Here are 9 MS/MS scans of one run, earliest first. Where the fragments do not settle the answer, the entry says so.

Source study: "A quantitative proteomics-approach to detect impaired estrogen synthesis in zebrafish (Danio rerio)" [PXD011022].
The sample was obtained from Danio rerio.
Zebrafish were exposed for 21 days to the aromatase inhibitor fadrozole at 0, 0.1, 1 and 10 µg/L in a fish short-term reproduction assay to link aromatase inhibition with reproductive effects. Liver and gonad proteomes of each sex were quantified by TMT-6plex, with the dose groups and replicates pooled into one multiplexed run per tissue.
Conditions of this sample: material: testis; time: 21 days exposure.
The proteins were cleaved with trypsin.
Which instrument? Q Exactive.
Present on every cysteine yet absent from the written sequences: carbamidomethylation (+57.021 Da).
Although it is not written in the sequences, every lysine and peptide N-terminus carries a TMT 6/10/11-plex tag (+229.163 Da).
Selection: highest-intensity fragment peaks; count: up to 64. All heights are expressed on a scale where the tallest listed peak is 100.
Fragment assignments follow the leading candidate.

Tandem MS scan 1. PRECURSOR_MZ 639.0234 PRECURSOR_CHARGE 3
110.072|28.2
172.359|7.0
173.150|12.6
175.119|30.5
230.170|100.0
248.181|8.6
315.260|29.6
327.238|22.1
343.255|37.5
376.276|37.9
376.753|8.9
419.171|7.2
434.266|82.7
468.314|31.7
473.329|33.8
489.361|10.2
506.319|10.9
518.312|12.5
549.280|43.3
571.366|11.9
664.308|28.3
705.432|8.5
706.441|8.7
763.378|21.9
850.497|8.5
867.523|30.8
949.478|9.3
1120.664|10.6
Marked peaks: y1 175.119, y4 549.280, y5 664.308, y6 763.378, y8 949.478, b5++ 376.753, b6 867.523, b6++ 434.266, y3-NH3 419.171, b2-NH3 468.314, b6-NH3 850.497, b8-H2O++ 518.312, cleaved tag 230.170
Candidate: RVPVADVSVVDLTCR, 0.99
Modified residues: only the fixed ones
Share of listed intensity explained: 60%

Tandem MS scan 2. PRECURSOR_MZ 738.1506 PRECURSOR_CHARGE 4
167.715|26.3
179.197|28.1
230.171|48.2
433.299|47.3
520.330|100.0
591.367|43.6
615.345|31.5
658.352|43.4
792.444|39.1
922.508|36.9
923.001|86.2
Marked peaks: y2 433.299, y3 520.330, y4 591.367, y6 792.444, cleaved tag 230.171
Candidate: KQVEAERDELADELASNASGK via the M+2 peak, 0.50; or KQ(deam)VEAERDELADELASNASGK via the M+1 peak, 0.10; or something else, 0.40
The 1 Da shift has two readings: isotope or deamidation.

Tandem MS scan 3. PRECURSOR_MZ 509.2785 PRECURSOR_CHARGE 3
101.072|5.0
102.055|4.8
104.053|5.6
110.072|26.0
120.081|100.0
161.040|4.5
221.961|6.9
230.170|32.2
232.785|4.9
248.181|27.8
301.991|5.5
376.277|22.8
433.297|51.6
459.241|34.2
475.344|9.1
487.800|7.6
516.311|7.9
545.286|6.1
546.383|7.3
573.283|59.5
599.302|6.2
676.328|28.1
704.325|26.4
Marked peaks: y1 376.277, y2 433.297, y3 546.383, b2 459.241, b3 573.283, b4 704.325, a3 545.286, a4 676.328, immonium Q 101.072, immonium M 104.053, immonium F 120.081, cleaved tag 230.170
Candidate: NDNMFQIGK via the M+1 peak, 0.99
Modified residues: only the fixed ones
Share of listed intensity explained: 77%

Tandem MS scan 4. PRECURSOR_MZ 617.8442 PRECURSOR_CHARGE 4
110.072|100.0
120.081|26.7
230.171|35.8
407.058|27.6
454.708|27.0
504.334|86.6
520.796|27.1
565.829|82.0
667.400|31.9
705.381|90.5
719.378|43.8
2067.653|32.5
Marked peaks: y3 504.334, y4 667.400, b6++ 565.829, b8++ 719.378, immonium H 110.072, immonium F 120.081, cleaved tag 230.171
Candidate: LKDEADFCIIHYAGK via the M+1 peak, 0.90
Modified residues: only the fixed ones
Share of listed intensity explained: 67%

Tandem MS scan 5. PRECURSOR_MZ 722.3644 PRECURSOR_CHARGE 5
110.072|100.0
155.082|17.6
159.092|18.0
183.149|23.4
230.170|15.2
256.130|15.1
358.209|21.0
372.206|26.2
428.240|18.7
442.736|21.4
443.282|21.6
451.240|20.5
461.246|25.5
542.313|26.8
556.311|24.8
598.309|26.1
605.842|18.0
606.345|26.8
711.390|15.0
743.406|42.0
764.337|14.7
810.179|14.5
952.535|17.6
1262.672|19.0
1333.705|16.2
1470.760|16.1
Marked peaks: y4 461.246, y5 598.309, y6 711.390, y8 952.535, y10 1262.672, y11 1333.705, y12 1470.760, b2 443.282, b3 606.345, b4 743.406, b4++ 372.206, b6++ 451.240, b8++ 556.311, b9++ 605.842, internal GP 155.082, internal TGP 256.130, immonium H 110.072, immonium W 159.092, cleaved tag 230.170
Candidate: VNYHTGPIVWGEPGTN(deam)GQHAFYQLIHQGTR, 0.70; or VNYHTGPIVWGEPGTNGQHAFYQLIHQGTR via the M+1 peak, 0.15; or something else, 0.15
The 1 Da shift has two readings: isotope or deamidation.

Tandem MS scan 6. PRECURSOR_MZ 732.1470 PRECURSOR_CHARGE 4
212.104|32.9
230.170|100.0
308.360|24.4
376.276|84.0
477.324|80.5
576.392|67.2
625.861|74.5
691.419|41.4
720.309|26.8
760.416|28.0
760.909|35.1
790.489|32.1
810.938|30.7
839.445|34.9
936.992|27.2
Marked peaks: y1 376.276, y2 477.324, y3 576.392, y4 691.419, y5 790.489, b6++ 625.861, b9++ 760.416, b10++ 810.938, b11++ 839.445, cleaved tag 230.170
Candidate: KIWCFGPDGTGPN(deam)MLVDVTK via the M+2 peak, 0.55; or KIWCFGPDGTGPNMLVDVTK via the M+3 peak, 0.35
The 1 Da shift has two readings: isotope or deamidation.

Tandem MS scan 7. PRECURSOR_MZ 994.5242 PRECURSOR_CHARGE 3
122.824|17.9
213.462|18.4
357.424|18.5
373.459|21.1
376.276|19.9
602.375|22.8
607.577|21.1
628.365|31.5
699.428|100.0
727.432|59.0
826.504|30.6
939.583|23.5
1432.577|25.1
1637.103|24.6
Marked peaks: y1 376.276, y3 602.375, y4 699.428, b4 628.365, b5 727.432, b6 826.504, b7 939.583
Candidate: GNVQVVIPFITESYSSSQDPPEK via the M+2 peak, 0.85; or something else, 0.15
Modified residues: only the fixed ones
Share of listed intensity explained: 66%

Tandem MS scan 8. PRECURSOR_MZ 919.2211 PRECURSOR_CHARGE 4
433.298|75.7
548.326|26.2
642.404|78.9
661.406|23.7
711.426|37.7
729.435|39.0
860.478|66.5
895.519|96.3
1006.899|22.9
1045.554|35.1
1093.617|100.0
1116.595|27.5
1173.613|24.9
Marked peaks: y2 433.298, y3 548.326, y4 661.406, y6 895.519, y8 1093.617, b4 642.404, b5 729.435, b6 860.478, b8 1045.554, b9 1116.595, b10 1173.613, b5-H2O 711.426
Candidate: EGLLSMANAGPNTN(deam)GSQFFITTVPTPHLDGK, 0.70; or EGLLSMANAGPN(deam)TNGSQFFITTVPTPHLDGK, 0.15; or something else, 0.15

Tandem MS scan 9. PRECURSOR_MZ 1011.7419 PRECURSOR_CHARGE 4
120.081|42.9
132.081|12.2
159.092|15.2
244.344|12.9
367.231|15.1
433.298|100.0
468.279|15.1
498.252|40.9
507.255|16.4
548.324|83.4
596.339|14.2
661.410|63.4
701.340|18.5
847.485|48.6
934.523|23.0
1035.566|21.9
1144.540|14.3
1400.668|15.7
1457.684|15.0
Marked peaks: y2 433.298, y3 548.324, y4 661.410, y5 847.485, y6 934.523, y7 1035.566, b1 367.231, b2 468.279, b4 596.339, b8++ 507.255, b9 1144.540, b12 1400.668, b13 1457.684, b8-H2O++ 498.252, immonium F 120.081, immonium W 159.092
Candidate: HTGAGCLSMANAGPNTNGSQFFICTALTSWLDGK via the M+1 peak, 0.70; or HTGAGCLSMANAGPNTN(deam)GSQFFICTALTSWLDGK, 0.15; or something else, 0.15
The 1 Da shift has two readings: isotope or deamidation.